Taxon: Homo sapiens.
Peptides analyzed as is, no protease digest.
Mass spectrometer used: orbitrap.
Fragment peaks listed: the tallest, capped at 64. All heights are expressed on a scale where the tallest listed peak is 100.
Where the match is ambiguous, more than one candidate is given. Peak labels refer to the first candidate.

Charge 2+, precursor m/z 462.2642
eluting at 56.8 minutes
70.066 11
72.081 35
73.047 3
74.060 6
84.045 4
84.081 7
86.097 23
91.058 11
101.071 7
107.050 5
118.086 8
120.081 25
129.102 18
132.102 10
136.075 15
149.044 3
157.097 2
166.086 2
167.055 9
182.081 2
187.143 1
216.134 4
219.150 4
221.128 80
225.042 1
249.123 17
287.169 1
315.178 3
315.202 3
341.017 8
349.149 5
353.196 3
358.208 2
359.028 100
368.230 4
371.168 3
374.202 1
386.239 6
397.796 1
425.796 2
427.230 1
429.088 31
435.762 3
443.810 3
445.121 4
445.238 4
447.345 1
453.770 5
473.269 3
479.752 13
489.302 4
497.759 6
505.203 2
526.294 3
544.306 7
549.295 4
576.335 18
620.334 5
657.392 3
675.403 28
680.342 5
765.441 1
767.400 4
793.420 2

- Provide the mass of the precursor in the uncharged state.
  By the relation M = (m/z − 1.00728) × 2, M is 922.514 Da.

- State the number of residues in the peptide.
  It has 9 residues.

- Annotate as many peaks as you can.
  y1 = 132.102 | y5 = 489.302 | y6 = 576.335 | y7 = 675.403 | b2 = 249.123 | y7-H2O = 657.392 | a1 = 74.060 | a2 = 221.128 | internal-SK = 216.134 | internal-SKA = 287.169 | internal-VSK = 315.202 | internal-KASA = 358.208 | internal-SKAS = 374.202 | internal-VSKA = 386.239 | V immonium = 72.081 | K-NH3 immonium = 84.081 | L/I immonium = 86.097 | F immonium = 120.081

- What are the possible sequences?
  1. TFVSKASAL (prob. 0.98)

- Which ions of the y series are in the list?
  y1, y5, y6 and y7.

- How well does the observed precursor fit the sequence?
  Since the calculated m/z is 462.2635, the error works out to +1.6 ppm.